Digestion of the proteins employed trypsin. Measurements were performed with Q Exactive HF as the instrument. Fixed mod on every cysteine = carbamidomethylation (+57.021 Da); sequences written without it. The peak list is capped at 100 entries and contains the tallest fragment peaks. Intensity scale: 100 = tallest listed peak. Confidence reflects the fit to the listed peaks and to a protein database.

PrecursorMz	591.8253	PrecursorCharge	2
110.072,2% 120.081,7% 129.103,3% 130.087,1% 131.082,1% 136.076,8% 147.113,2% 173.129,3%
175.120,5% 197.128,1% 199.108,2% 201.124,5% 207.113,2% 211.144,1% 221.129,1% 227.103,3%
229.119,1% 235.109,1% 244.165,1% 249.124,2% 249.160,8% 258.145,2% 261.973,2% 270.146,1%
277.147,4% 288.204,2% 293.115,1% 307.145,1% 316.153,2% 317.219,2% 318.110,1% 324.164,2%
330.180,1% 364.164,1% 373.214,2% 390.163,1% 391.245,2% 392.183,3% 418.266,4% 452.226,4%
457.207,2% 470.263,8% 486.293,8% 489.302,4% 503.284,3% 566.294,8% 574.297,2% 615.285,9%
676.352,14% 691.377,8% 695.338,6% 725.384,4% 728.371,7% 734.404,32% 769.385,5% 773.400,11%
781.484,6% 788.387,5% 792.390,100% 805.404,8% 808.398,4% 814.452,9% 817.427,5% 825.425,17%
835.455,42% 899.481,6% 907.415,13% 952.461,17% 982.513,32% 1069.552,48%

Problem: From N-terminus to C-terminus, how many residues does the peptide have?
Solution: Number of residues: 12.

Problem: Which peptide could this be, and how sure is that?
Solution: ISFTGSTATGLK (confidence 99%)

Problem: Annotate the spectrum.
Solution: y1 147.113; y3 317.219; y4 418.266; y5 489.302; y8 734.404; y9 835.455; y10 982.513; y11 1069.552; b2 201.124; y1-H2O 129.103; y1-NH3 130.087; b3-H2O 330.180; a2 173.129; immonium F 120.081

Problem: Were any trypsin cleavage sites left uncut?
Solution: No, none.

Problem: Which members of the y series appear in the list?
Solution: y1, y3, y4, y5, y8, y9, y10 and y11.